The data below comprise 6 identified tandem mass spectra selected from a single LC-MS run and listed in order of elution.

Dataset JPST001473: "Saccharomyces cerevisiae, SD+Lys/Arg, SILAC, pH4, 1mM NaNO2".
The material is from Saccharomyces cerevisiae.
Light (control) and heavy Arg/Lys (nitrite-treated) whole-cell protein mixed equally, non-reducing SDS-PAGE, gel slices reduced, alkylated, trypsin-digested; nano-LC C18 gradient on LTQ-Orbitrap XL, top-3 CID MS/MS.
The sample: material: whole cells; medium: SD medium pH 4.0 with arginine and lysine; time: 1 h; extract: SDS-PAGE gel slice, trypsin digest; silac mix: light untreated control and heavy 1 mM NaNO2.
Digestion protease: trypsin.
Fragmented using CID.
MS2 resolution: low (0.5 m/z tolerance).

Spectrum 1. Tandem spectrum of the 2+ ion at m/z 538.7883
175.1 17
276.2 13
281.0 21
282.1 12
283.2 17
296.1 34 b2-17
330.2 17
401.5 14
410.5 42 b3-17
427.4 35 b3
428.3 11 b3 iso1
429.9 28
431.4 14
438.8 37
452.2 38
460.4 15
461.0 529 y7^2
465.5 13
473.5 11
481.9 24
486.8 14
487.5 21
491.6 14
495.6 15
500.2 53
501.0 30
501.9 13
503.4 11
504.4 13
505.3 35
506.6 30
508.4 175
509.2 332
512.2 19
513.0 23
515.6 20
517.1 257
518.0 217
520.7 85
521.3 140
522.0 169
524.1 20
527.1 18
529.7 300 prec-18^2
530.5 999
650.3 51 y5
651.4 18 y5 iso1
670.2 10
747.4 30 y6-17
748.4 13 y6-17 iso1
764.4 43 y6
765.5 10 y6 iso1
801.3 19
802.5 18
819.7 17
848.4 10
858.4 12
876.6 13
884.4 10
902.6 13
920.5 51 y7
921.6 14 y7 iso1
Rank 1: RRNPYNTR - 99%
Observed mass: 1075.562 Da; Order taken from the database: P4-R8

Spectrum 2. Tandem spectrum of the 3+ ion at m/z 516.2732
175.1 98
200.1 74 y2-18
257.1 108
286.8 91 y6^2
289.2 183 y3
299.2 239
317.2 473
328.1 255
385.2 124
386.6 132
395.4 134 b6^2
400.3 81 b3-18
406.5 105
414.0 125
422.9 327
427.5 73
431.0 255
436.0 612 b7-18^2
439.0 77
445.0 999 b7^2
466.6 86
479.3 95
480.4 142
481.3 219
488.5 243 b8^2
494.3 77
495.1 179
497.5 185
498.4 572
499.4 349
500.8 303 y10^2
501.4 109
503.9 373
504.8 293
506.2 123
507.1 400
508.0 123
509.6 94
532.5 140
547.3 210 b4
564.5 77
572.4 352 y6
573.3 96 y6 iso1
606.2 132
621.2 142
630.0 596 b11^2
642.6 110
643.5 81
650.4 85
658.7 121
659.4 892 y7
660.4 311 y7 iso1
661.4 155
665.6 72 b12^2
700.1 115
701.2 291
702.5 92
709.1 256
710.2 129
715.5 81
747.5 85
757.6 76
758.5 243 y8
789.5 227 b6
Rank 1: FNRENKVSPADAAK - 99%
Source protein: Small ribosomal subunit protein eS26A (RPS26A, P39938); Observed mass: 1545.798 Da; Order taken from the database: F1-E4, N5-K6, P9-D11, A13-K14

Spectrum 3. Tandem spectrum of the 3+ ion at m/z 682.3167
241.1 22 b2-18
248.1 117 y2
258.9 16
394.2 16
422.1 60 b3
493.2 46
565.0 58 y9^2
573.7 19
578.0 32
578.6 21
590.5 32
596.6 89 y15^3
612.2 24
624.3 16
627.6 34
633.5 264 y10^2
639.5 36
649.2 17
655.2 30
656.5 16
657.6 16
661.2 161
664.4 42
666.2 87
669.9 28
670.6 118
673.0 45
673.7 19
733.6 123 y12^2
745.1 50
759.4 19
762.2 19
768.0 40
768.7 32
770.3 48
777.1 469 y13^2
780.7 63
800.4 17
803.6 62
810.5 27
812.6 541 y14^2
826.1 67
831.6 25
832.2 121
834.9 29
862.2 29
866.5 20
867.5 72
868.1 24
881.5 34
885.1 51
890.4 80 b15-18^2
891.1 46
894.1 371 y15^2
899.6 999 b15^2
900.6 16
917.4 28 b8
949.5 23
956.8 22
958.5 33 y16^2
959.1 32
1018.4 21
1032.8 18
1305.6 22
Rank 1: [Acetyl]-SEYASSIHSQM[Oxidation]KQFDTK - 99%
Source protein: Protein YOP1 (YOP1, Q12402); Observed mass: 2043.928 Da; Order taken from the database: S6-I7, S9-D15, T16-K17

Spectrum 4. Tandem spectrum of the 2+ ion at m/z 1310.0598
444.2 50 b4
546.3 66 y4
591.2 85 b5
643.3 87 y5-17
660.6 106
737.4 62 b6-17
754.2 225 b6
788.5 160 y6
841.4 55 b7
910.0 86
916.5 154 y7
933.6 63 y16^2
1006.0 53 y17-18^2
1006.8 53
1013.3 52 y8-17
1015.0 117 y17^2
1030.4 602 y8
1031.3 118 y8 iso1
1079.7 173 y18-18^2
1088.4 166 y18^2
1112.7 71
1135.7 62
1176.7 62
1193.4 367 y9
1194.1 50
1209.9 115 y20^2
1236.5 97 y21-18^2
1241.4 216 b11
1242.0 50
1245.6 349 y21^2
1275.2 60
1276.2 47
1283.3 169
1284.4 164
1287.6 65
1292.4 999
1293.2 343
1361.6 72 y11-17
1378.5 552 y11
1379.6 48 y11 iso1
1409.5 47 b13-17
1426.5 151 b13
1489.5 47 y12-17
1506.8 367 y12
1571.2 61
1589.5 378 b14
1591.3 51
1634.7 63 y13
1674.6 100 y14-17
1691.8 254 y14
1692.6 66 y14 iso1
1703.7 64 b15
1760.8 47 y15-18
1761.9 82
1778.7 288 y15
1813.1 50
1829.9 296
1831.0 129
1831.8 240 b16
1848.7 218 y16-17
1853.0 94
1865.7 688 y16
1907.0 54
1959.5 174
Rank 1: [Acetyl]-SANEFYSSGQQGQYNQQNNQER - 99%
Source protein: Uncharacterized protein YNL208W (YNL208W, P40159); Observed mass: 2618.105 Da; Order taken from the database: N3-E4, G12-Q13, Q17-N18, N19-R22

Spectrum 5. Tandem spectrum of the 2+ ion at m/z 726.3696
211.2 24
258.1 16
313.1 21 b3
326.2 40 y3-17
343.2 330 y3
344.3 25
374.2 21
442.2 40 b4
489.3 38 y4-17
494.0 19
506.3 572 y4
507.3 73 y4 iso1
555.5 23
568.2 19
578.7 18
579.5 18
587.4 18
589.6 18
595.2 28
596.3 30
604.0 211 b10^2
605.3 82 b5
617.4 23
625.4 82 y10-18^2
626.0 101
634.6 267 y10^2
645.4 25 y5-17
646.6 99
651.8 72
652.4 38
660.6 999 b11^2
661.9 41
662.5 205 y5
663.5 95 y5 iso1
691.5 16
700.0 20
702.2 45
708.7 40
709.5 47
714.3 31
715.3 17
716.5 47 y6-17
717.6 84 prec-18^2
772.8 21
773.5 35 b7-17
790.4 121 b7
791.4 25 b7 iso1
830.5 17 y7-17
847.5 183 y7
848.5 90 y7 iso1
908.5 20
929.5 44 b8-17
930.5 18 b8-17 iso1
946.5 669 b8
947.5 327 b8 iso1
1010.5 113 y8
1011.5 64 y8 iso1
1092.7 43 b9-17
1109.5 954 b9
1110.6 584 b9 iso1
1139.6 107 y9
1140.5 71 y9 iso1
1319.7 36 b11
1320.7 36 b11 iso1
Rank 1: AIQEYNARYPLN - 99%
Source protein: ARS-binding factor 2, mitochondrial (ABF2, Q02486); Observed mass: 1450.725 Da; Order taken from the database: A1-I2, N6-A7

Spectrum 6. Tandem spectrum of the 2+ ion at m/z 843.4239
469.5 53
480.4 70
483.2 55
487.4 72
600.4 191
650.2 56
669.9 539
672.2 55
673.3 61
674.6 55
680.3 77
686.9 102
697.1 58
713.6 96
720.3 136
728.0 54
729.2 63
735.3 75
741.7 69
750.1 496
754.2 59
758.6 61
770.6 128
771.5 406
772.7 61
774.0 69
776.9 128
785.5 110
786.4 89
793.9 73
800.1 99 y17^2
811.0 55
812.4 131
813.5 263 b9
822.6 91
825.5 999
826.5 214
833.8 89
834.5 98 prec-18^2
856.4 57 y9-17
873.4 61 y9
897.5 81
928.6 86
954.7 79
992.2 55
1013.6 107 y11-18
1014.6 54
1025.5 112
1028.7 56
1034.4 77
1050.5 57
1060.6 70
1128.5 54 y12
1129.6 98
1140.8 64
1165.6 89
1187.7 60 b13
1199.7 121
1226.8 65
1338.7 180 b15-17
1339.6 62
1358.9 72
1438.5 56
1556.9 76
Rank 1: SASTPNPSASSSLAPSPK - 90%
Source protein: GLC7-interacting protein 4 (GIP4, P39732); Observed mass: 1684.833 Da; Order taken from the database: A2-N6, P7-A9, S10-L13, A14-K18